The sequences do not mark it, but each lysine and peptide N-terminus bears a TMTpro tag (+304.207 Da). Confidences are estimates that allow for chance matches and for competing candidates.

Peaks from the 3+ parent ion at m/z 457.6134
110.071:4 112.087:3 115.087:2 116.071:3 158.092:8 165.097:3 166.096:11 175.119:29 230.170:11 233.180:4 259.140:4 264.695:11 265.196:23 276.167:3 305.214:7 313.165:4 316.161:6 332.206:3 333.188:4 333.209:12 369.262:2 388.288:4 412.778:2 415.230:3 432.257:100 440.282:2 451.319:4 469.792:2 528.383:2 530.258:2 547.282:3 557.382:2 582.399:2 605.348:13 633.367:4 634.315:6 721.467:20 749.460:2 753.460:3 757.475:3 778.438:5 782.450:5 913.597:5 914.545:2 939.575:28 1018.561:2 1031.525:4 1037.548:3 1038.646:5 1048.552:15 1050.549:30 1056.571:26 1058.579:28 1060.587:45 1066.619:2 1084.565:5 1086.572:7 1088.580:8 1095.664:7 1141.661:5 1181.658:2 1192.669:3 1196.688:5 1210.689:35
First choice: KSDVGTR
Match probability: 0.99
Theoretical neutral mass: 1369.8175 Da; Precursor error: +0.7 ppm; Explained intensity: 36%; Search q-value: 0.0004; Organism: Mus musculus; Observed mass: 1369.818 Da
Identified fragments:
110.071 4 unknown
112.087 3 imm(R-NH3)
115.087 2 unknown
116.071 3 unknown
158.092 8 y1-NH3
165.097 3 unknown
166.096 11 unknown
175.119 29 y1
230.170 11 unknown
233.180 4 unknown
259.140 4 y2-NH3
264.695 11 unknown
265.196 23 unknown
276.167 3 y2
305.214 7 whole tag
313.165 4 unknown
316.161 6 y3-NH3
332.206 3 unknown
333.188 4 y3
333.209 12 unknown
369.262 2 b1²⁺
388.288 4 unknown
412.778 2 b2²⁺
415.230 3 y4-NH3
432.257 100 y4
440.282 2 unknown
451.319 4 unknown
469.792 2 unknown
528.383 2 unknown
530.258 2 y5-NH3
547.282 3 y5
557.382 2 unknown
582.399 2 unknown
605.348 13 unknown
633.367 4 unknown
634.315 6 y6
721.467 20 unknown
749.460 2 unknown
753.460 3 unknown
757.475 3 unknown
778.438 5 unknown
782.450 5 unknown
913.597 5 unknown
914.545 2 unknown
939.575 28 b3
1018.561 2 unknown
1031.525 4 unknown
1037.548 3 unknown
1038.646 5 b4
1048.552 15 unknown
1050.549 30 unknown
1056.571 26 unknown
1058.579 28 unknown
1060.587 45 unknown
1066.619 2 unknown
1084.565 5 unknown
1086.572 7 unknown
1088.580 8 unknown
1095.664 7 b5
1141.661 5 unknown
1181.658 2 unknown
1192.669 3 unknown
1196.688 5 unknown
1210.689 35 unknown

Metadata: Species sampled: Mus musculus. Sample conditions: strain: C57BL/6J; genotype: wild type; mixed in run: ages 6, 15, 24 and 30 months. Digested with trypsin. The mass spectrometer was Orbitrap Fusion Lumos.